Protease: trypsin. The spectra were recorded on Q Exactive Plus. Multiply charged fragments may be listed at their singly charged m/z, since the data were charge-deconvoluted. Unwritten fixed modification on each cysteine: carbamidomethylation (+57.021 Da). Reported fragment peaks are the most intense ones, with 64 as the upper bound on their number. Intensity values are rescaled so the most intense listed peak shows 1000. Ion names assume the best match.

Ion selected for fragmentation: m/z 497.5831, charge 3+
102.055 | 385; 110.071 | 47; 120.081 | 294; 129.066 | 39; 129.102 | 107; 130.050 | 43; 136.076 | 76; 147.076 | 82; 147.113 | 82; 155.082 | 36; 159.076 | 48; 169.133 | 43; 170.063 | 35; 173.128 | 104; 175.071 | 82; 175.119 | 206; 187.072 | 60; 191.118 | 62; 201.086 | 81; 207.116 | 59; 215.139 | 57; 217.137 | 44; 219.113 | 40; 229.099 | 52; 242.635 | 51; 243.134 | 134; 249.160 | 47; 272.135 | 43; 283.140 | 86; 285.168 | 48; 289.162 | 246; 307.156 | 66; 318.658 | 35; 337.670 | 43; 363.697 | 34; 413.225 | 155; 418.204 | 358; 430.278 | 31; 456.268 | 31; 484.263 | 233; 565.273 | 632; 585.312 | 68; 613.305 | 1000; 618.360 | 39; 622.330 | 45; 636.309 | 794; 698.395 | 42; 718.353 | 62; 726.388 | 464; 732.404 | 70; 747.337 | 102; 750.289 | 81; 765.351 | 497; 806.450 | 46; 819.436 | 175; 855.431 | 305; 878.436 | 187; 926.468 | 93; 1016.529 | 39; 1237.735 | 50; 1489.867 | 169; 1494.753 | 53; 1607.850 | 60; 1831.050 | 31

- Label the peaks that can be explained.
    175.119 y1 +R
  289.162 y2 +N
  418.204 y3 +E
  565.273 y4 +F
  283.140 y4²⁺
  636.309 y5 +A
  318.658 y5²⁺
  765.351 y6 +E
  878.436 y7 +L
  285.168 b2 +RQ
  413.225 b3 +Q
  207.116 b3²⁺
  484.263 b4 +A
  242.635 b4²⁺
  613.305 b5 +E
  307.156 b5²⁺
  726.388 b6 +L
  363.697 b6²⁺
  855.431 b7 +E
  926.468 b8 +A
  272.135 y2-NH3
  747.337 y6-H2O
  456.268 a4
  585.312 a5
  698.395 a6
  191.118 internal AF-CO
  201.086 internal AE
  215.139 internal EL-CO
  219.113 internal AF
  243.134 internal EL
  102.055 immonium E
  120.081 immonium F

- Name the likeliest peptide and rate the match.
  RQQAELEAFENR [near certain]

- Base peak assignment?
  m/z 613.305: b5, the first 5 residues (RQQAE), charge 1+.

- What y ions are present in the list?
  y1, y2, y3, y4, y5, y6 and y7.

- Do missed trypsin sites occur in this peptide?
  Uncut after R1; total 1.